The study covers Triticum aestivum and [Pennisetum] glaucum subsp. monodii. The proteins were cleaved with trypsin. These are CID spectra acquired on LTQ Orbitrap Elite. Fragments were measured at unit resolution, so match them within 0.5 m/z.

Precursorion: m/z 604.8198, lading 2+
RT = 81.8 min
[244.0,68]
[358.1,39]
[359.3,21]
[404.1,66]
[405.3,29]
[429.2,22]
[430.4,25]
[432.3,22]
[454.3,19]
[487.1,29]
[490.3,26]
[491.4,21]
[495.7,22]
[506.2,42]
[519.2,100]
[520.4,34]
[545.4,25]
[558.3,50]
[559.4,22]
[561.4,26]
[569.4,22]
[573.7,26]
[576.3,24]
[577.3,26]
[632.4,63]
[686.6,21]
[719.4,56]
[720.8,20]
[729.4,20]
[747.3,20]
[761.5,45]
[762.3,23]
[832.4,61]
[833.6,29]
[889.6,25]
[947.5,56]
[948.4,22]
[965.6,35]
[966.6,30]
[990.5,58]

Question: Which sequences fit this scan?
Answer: FATGINVFDPK, high, 99%

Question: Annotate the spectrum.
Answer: 244.0 (y2+) | 490.3 (b5+) | 495.7 (y9++) | 506.2 (y4+) | 576.3 (a6+) | 719.4 (y6+) | 832.4 (y7+) | 833.6 (y7+ M+1) | 889.6 (y8+) | 947.5 (b9-H2O+) | 965.6 (b9+) | 990.5 (y9+)

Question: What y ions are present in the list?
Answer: y2, y4, y6, y7, y8 and y9.

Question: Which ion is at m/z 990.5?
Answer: m/z 990.5, ion y9+, the last 9 residues (TGINVFDPK), charge 1+.